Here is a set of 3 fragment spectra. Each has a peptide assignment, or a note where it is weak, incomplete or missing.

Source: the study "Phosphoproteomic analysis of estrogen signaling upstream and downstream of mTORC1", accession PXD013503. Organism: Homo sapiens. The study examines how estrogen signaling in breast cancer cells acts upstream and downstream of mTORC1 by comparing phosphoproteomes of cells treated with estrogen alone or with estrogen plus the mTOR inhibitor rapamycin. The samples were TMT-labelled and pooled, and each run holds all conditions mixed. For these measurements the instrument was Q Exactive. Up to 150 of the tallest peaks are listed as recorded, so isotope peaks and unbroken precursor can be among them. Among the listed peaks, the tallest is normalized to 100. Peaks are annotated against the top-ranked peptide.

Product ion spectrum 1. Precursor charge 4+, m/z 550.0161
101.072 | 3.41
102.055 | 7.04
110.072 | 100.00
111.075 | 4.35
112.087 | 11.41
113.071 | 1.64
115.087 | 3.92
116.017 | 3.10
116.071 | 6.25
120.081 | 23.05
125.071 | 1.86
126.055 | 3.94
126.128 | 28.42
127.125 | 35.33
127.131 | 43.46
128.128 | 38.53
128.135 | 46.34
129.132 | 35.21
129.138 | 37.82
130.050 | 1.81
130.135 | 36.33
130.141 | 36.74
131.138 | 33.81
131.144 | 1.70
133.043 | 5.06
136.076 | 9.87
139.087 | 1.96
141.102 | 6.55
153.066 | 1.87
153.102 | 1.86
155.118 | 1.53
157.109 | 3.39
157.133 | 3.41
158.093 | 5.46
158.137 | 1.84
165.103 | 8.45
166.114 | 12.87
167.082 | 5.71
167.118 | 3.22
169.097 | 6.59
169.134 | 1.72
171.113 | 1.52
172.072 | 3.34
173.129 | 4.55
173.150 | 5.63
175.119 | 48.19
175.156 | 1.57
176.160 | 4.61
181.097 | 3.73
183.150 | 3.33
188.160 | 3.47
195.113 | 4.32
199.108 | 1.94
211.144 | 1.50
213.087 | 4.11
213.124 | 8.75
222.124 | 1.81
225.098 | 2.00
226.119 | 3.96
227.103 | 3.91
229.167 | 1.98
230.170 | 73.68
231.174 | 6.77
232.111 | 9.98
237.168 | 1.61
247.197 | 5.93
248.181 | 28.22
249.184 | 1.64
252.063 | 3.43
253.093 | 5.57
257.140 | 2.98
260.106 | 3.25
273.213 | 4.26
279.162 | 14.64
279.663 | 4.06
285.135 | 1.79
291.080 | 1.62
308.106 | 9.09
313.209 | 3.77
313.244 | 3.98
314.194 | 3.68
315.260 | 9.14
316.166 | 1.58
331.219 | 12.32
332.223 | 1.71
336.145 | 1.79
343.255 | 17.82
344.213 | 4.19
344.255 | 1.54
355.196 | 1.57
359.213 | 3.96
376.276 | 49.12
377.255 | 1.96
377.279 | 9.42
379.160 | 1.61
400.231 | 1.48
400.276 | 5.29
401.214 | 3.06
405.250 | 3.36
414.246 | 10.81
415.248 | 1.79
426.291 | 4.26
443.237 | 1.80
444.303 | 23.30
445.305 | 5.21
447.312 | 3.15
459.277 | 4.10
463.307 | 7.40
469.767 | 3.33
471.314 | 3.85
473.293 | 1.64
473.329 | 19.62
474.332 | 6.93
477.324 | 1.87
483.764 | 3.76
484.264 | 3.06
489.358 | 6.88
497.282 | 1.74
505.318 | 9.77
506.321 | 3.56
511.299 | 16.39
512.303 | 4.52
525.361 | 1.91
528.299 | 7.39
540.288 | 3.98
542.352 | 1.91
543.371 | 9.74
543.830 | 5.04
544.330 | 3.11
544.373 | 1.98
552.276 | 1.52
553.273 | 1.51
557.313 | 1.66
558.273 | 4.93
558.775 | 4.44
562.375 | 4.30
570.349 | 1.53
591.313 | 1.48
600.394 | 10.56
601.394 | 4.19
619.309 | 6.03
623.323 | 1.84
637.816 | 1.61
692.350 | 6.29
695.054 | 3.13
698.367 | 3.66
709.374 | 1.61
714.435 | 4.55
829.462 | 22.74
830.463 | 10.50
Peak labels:
175.119: y1 +R
331.219: y2 +R
166.114: y2^2
557.313: y4 +PE
279.162: y4^2
343.255: b1 +[TMT6plex]-I
444.303: b2 +T
543.371: b3 +V
600.394: b4 +G
714.435: b5 +N
829.462: b6 +D
483.764: b7^2 +H
157.109: y1-H2O
158.093: y1-NH3
313.209: y2-H2O
314.194: y2-NH3
443.237: y3-NH3
222.124: y3-NH3^2
540.288: y4-NH3
426.291: b2-H2O
525.361: b3-H2O
315.260: a1
102.055: immonium E
110.072: immonium H
112.087: immonium R-NH3
120.081: immonium F
133.043: immonium C(cam)
230.170: tag ion
126.128: reporter
127.125: reporter
127.131: reporter
128.128: reporter
128.135: reporter
129.132: reporter
129.138: reporter
130.135: reporter
130.141: reporter
131.138: reporter
131.144: reporter
111.075: immonium H isotope
231.174: tag ion isotope
279.663: y4^2 isotope
332.223: y2 isotope
344.255: b1 isotope
445.305: b2 isotope
484.264: b7^2 isotope
544.373: b3 isotope
601.394: b4 isotope
830.463: b6 isotope
Peptide: [TMT6plex]-ITVGNDHFC[Carbamidomethyl]VST[Phospho]PERR (60%); or [TMT6plex]-ITVGNDHFC[Carbamidomethyl]VS[Phospho]TPERR (40%)

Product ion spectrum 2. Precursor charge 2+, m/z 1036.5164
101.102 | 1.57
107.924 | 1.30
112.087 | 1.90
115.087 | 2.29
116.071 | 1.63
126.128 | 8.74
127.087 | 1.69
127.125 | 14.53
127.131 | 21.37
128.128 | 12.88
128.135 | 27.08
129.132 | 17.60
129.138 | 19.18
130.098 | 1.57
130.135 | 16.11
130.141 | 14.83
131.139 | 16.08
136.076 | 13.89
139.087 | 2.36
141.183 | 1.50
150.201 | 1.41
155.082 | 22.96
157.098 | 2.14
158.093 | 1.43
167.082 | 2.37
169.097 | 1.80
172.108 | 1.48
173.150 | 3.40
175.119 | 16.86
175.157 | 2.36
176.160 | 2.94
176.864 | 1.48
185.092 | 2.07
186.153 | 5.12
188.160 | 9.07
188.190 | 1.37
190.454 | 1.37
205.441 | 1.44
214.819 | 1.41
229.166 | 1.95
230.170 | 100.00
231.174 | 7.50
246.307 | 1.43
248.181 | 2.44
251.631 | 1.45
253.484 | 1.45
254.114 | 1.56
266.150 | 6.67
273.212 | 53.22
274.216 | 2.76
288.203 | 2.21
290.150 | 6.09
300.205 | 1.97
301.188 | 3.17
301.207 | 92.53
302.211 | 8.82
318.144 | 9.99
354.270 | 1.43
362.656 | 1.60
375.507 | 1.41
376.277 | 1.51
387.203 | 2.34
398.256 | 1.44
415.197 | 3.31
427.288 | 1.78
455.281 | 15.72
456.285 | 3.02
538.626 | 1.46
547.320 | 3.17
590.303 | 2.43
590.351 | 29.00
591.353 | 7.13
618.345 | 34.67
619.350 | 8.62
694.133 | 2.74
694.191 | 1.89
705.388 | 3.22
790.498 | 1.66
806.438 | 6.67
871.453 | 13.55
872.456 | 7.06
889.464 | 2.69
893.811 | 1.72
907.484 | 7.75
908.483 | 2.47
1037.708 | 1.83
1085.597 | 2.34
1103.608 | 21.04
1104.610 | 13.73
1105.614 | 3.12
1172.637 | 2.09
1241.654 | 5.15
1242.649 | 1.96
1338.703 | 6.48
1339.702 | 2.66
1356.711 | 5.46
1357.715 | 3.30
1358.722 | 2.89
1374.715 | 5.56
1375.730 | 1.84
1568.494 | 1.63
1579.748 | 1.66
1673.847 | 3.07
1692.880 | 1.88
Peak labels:
175.119: y1 +R
288.203: y2 +L
547.320: y5 +GTT
705.388: y7 +AS
806.438: y8 +T
907.484: y9 +T
1103.608: y11 +PV
301.207: b1 +[TMT6plex]-A
398.256: b2 +P
455.281: b3 +G
618.345: b4 +Y
158.093: y1-NH3
1085.597: y11-H2O
1172.637: y12-H3PO4
1356.711: y14-H3PO4
1673.847: y17-H3PO4
871.453: b7-H3PO4
273.212: a1
427.288: a3
590.351: a4
127.087: internal PG-CO
155.082: internal PG
157.098: internal PS-CO
167.082: internal PS-H2O
185.092: internal PS
318.144: internal PGY
415.197: internal PGYP
112.087: immonium R-NH3
136.076: immonium Y
230.170: tag ion
126.128: reporter
127.125: reporter
127.131: reporter
128.128: reporter
128.135: reporter
129.132: reporter
129.138: reporter
130.135: reporter
130.141: reporter
131.139: reporter
231.174: tag ion isotope
274.216: a1 isotope
302.211: b1 isotope
456.285: b3 isotope
591.353: a4 isotope
619.350: b4 isotope
872.456: b7-H3PO4 isotope
908.483: y9 isotope
1104.610: y11 isotope
1105.614: y11 2nd isotope
1357.715: y14-H3PO4 isotope
1358.722: y14-H3PO4 2nd isotope
Peptide: [TMT6plex]-APGYPSS[Phospho]PVTTASGTTLR (90%); or [TMT6plex]-APGYPS[Phospho]SPVTTASGTTLR (5%)

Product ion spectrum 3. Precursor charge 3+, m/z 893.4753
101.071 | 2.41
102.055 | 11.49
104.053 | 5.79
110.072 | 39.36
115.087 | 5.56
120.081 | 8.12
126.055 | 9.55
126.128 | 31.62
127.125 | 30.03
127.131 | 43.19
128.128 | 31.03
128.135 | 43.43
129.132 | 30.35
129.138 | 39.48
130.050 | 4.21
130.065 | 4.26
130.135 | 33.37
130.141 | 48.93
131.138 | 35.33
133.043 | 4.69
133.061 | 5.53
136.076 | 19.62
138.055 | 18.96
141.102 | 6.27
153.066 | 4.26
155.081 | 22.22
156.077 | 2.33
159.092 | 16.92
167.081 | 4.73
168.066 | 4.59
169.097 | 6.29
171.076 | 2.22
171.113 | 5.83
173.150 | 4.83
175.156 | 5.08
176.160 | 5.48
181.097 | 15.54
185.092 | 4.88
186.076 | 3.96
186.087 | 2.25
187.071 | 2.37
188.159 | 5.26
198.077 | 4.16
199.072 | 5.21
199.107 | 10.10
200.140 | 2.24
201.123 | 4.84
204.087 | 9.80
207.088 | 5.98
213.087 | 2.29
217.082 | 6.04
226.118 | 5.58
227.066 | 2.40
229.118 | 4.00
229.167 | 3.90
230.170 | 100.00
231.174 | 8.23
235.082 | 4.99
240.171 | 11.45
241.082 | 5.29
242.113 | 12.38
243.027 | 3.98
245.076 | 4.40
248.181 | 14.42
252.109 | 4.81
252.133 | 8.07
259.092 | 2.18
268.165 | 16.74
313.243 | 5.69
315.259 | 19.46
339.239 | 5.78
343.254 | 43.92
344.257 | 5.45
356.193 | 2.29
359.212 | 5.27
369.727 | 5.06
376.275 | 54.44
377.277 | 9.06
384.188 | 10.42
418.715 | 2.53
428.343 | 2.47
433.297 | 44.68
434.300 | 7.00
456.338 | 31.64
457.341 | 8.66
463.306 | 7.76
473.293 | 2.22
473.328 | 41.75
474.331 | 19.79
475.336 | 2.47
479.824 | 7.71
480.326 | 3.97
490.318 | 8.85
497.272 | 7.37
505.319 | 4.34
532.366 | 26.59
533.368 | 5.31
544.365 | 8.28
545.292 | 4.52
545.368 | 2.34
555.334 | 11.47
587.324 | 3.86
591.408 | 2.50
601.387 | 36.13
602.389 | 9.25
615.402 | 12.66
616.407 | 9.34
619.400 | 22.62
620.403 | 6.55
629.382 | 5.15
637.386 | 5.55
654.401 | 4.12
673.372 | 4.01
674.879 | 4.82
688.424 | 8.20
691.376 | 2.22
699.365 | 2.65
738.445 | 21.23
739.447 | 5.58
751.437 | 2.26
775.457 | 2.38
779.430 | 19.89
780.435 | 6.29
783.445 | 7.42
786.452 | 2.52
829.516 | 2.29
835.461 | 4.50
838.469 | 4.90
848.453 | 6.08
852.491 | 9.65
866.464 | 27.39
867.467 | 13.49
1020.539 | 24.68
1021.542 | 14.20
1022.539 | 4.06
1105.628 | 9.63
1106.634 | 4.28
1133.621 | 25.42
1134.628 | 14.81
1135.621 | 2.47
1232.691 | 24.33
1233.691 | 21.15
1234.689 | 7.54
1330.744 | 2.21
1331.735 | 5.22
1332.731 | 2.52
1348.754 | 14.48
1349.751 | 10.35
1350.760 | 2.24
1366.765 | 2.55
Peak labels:
376.275: y1 +K[TMT6plex]
433.297: y2 +G
532.366: y3 +V
699.365: y4 +S[Phospho]
418.715: y5^2 +H
343.254: b1 +[TMT6plex]-I
456.338: b2 +I
619.400: b3 +Y
779.430: b4 +C[Carbamidomethyl]
866.464: b5 +S
1020.539: b7 +PG
1133.621: b8 +L
1232.691: b9 +V
738.445: y5-H3PO4
369.727: y5-H3PO4^2
852.491: y6-H3PO4
1348.754: y11-H3PO4
674.879: y11-H3PO4^2
601.387: b3-H2O
848.453: b5-H2O
315.259: a1
428.343: a2
591.408: a3
751.437: a4
838.469: a5
1105.628: a8
155.081: internal PG
167.081: internal SP-H2O
171.113: internal GL
181.097: internal PT-H2O
185.092: internal SP
186.087: internal AN
199.107: internal PT
242.113: internal SPG
252.109: internal NH
268.165: internal PGL
384.188: internal PTAN
497.272: internal PTANL
110.072: immonium H
133.043: immonium C(cam)
136.076: immonium Y
230.170: tag ion
126.128: reporter
127.125: reporter
127.131: reporter
128.128: reporter
128.135: reporter
129.132: reporter
129.138: reporter
130.135: reporter
130.141: reporter
131.138: reporter
231.174: tag ion isotope
344.257: b1 isotope
377.277: y1 isotope
434.300: y2 isotope
457.341: b2 isotope
533.368: y3 isotope
602.389: b3-H2O isotope
620.403: b3 isotope
739.447: y5-H3PO4 isotope
780.435: b4 isotope
867.467: b5 isotope
1021.542: b7 isotope
1022.539: b7 2nd isotope
1106.634: a8 isotope
1134.628: b8 isotope
1135.621: b8 2nd isotope
1233.691: b9 isotope
1234.689: b9 2nd isotope
1349.751: y11-H3PO4 isotope
1350.760: y11-H3PO4 2nd isotope
Peptide: [TMT6plex]-IIYC[Carbamidomethyl]SPGLVPTANLNHS[Phospho]VGK[TMT6plex] (99%)